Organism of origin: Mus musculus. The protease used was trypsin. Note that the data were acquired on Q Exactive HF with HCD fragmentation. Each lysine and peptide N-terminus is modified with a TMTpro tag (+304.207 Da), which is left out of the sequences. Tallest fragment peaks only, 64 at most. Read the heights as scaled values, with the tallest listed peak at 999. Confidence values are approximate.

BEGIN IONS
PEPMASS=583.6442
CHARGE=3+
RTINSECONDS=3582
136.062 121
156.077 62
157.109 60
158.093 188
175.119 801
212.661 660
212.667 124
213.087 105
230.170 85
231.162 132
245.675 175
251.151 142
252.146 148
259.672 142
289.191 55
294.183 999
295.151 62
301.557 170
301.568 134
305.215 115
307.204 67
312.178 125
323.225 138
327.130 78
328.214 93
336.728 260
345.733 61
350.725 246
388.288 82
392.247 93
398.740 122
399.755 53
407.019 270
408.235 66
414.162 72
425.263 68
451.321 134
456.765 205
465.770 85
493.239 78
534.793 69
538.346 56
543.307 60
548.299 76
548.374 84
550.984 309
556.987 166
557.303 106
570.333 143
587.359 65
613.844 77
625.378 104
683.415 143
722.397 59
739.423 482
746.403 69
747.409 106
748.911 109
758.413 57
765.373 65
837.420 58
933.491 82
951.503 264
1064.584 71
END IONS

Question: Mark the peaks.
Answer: 175.119 y1+ +R | 312.178 y2+ +H | 425.263 y3+ +L | 538.346 y4+ +I | 625.378 y5+ +S | 739.423 y6+ +N | 951.503 y8+ +PD | 1064.584 y9+ +L | 231.162 b1++ +R | 259.672 b2++ +G | 157.109 y1-H2O+ | 158.093 y1-NH3+ | 295.151 y2-NH3+ | 408.235 y3-NH3+ | 722.397 y6-NH3+ | 837.420 y7-NH3+ | 933.491 y8-H2O+ | 587.359 b3-H3PO4+ | 294.183 b3-H3PO4++ | 350.725 b4-H3PO4++ | 456.765 b6-H3PO4++ | 557.303 b8-H3PO4++ | 613.844 b9-H3PO4++ | 550.984 precursor-H3PO4+++ | 213.087 internal-PD | 251.151 internal-LH | 327.130 internal-PDN | 414.162 internal-PDNS | 305.215 tag ion

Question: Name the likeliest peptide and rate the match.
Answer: RGS[Phospho]LPDNSILHR (confident)

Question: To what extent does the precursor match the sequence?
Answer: Using the theoretical m/z of 583.6425, one obtains an error of +3.0 ppm.

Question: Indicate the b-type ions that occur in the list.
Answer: b1 and b2.

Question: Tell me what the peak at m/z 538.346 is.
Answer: m/z 538.346 is due to y4+, that is, the last 4 residues (ILHR), charge 1+.